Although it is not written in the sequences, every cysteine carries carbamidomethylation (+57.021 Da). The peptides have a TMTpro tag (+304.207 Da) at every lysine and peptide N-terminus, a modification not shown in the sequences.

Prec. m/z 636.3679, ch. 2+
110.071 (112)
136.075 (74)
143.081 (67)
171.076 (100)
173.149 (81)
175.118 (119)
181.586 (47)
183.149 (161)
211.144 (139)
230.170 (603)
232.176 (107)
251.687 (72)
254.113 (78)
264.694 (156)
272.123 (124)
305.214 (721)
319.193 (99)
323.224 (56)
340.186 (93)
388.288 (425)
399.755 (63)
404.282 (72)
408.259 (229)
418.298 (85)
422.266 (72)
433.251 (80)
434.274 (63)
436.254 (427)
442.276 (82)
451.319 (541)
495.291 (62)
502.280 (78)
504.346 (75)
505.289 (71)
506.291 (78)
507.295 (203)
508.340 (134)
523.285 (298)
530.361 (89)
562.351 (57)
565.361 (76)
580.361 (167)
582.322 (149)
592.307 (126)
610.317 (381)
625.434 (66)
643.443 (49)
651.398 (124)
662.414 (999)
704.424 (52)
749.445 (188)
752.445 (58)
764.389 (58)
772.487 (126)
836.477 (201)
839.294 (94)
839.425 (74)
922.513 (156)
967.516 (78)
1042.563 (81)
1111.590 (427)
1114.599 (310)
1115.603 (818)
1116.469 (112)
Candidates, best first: {"MSSPGGK": "firm"}
Modifications: only the fixed ones | Molecular formula: C42[13C]14H96N10[15N]4O16S | Calculated mass: 1270.7201 Da | Precursor mass error: +0.9 ppm | Intensity explained: 43% | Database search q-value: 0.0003 | Species: Mus musculus
Interpreted peaks: 254.113 internal SSP-H2O, 272.123 internal SSP, 305.214 intact tag, 408.259 a1, 436.254 b1, 451.319 y1, 495.291 a2, 508.340 y2, 523.285 b2, 565.361 y3, 582.322 a3, 592.307 b3-H2O, 610.317 b3, 662.414 y4, 749.445 y5, 764.389 b5, 836.477 y6

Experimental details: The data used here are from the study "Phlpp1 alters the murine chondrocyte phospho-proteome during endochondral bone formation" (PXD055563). The specimen is from Mus musculus. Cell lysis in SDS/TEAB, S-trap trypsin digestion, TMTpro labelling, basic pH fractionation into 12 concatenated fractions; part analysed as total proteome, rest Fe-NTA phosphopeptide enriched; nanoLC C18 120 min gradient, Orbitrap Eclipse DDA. Sample details: material: chondrocytes; extract: total protein (unenriched); fraction: 11. The enzyme used for digestion was trypsin.